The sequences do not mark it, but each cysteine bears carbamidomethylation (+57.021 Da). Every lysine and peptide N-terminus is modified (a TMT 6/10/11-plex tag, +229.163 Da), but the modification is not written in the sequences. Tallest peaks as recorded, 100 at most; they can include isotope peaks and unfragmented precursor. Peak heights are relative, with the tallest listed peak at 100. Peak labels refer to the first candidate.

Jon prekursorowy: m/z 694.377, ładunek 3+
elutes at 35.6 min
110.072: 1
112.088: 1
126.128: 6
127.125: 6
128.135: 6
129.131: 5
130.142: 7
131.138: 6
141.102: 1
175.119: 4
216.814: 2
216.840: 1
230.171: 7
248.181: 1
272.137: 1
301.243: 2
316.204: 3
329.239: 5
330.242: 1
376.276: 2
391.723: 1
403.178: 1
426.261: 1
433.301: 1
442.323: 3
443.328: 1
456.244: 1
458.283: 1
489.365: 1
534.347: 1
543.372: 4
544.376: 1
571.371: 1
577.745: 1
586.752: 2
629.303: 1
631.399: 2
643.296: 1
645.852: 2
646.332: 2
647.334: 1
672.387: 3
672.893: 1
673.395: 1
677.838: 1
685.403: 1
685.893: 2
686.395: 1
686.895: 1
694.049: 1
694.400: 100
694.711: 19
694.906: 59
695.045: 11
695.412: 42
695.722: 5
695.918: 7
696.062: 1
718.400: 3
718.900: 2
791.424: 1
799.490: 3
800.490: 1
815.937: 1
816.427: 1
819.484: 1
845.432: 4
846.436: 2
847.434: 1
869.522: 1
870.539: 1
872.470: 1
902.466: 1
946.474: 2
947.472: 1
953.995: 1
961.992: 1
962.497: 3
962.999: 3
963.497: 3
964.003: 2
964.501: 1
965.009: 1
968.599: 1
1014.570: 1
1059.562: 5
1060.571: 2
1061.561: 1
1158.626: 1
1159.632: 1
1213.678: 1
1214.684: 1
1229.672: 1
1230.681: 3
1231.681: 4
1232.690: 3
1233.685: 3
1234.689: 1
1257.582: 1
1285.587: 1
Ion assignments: 175.119 [y1] | 791.424 [y6] | 718.400 [y10^2+] | 646.332 [b4] | 645.852 [b8^2+] | 815.937 [b11^2+] | 872.470 [b12^2+] | 953.995 [b13^2+] | 902.466 [y7-H2O] | 112.088 [immonium R-NH3] | 230.171 [tag ion] | 126.128 [reporter] | 127.125 [reporter] | 128.135 [reporter] | 129.131 [reporter] | 130.142 [reporter] | 131.138 [reporter] | 647.334 [b4 isotope] | 718.900 [y10^2+ isotope]
Top hit: AETDTGKEPWGLYR 0.99
Formula: C88[13C]8H147N21[15N]2O28
Matched intensity: 15%
Bonds covered: 5 of 13
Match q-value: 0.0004
Species: Rattus norvegicus
Neutral mass: 2080.109 Da

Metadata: Source species: Rattus norvegicus. Sample conditions: material: adenohypophysis; multiplexed conditions: negative control and GnRH (gonadorelin) treated. The protein sample was treated with trypsin for digestion. Spectra were acquired by HCD fragmentation; the instrument was Q Exactive HF.